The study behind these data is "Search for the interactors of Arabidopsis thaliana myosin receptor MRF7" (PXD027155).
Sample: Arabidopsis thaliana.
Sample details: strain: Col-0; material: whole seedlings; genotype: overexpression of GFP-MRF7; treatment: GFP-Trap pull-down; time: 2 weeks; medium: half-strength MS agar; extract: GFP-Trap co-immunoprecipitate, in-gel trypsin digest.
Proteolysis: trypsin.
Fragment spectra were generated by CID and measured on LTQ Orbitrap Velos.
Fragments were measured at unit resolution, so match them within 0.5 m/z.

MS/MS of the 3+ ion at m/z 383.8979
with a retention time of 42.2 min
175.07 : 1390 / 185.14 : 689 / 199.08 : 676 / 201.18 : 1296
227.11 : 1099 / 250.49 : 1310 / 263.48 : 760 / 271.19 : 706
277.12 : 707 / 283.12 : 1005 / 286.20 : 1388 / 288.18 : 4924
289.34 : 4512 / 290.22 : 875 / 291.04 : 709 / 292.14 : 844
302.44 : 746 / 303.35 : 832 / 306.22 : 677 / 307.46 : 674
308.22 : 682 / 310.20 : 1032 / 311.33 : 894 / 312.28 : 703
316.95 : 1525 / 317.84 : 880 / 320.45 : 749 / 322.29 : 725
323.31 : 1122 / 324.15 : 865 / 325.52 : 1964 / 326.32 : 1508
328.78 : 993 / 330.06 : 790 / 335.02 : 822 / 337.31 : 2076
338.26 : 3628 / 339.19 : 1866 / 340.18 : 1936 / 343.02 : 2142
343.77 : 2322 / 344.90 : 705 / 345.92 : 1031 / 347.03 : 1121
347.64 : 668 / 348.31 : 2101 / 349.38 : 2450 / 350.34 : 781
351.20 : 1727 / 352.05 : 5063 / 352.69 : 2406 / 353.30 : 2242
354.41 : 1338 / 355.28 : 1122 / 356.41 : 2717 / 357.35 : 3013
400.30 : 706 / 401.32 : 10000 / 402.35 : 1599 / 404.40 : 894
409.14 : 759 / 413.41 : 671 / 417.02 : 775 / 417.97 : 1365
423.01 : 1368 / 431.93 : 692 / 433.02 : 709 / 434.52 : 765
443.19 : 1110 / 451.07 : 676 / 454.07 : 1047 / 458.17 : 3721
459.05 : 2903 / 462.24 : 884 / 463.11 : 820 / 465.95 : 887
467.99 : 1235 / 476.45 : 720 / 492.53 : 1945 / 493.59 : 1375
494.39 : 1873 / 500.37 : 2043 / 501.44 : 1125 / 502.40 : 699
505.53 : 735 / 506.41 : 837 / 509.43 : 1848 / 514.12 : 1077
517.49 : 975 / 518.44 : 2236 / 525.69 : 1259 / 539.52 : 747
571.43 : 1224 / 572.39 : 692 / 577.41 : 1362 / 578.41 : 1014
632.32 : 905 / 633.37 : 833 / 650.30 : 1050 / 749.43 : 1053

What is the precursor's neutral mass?
The value is 1148.672 Da, the product of (m/z − 1.00728) and 3.

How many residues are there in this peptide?
Length: 10 residues.

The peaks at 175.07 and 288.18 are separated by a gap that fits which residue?
The two peaks differ by 113.11; this matches leucine or isoleucine (L/I), residue mass 113.08.

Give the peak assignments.
401.32 is y3, 288.18 is y2, 518.44 is y9^2, 500.37 is y4, 402.35 is y3 isotope, 175.07 is y1, 467.99 is y8^2, 749.43 is b7, 650.30 is b6, 271.19 is y2-NH3, 431.93 is b8^2, 199.08 is b2-NH3

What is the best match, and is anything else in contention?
{"NTHVPTVILR": "99%"}